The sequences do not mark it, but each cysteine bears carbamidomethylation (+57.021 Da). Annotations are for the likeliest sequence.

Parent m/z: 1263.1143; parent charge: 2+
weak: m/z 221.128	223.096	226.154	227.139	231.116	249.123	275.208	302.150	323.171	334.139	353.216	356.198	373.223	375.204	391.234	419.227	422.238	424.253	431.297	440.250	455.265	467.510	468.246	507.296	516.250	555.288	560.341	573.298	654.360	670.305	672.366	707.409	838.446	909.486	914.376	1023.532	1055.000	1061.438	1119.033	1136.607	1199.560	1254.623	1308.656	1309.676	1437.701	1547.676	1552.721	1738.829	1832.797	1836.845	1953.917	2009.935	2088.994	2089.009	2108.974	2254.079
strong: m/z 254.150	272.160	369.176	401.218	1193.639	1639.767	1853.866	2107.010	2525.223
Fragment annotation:
  275.208 y2 +KK
  431.297 y4 +GV
  560.341 y5 +E
  707.409 y6 +F
  838.446 y7 +M
  909.486 y8 +A
  1023.532 y9 +N
  1136.607 y10 +I
  1193.639 y11 +G
  1308.656 y12 +D
  1437.701 y13 +E
  1552.721 y14 +D
  1639.767 y15 +S
  1738.829 y16 +V
  1853.866 y17 +D
  2009.935 y19 +GV
  2107.010 y20 +P
  2254.079 y21 +F
  272.160 b3 +VAT
  419.227 b4 +F
  573.298 b6 +PG
  672.366 b7 +V
  1836.845 y17-NH3
  2088.994 y20-H2O
  1119.033 y21-NH3 2+
  254.150 b3-H2O
  401.218 b4-H2O
  555.288 b6-H2O
  654.360 b7-H2O
  1199.560 b12-H2O
  391.234 a4
  1254.623 precursor-NH3 2+
  2525.223 precursor
  221.128 internal-TF-CO
  249.123 internal-TF
  302.150 internal-FPG
  334.139 internal-FEG
  369.176 internal-PGVD
  468.246 internal-PGVDV
Likeliest peptide: VATFPGVDVSDEDGINAMFEGVKK, probability 99%
Mods: none | Formula: C111H173N27O38S | Precursor mass error: -0.6 ppm | Intensity explained: 87% | Cleavages seen: 19 of 23 | Protein: Glucose/ribitol dehydrogenase family protein (sdr-1, A0A060HH82) | Precursor neutral mass: 2524.214 Da | Order not fixed by the main ion series: V1-T3, G21-V22

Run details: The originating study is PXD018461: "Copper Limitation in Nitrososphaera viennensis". The sample analysed here came from Nitrososphaera viennensis EN76. Recorded for this sample: strain: EN76; material: cells; treatment: copper limitation (TETA chelator); time: 13 days; extract: TRIzol protein extract. The protease used was trypsin. The peptides were measured on Q Exactive Plus. Note that fragments of known charge are reported as if singly charged.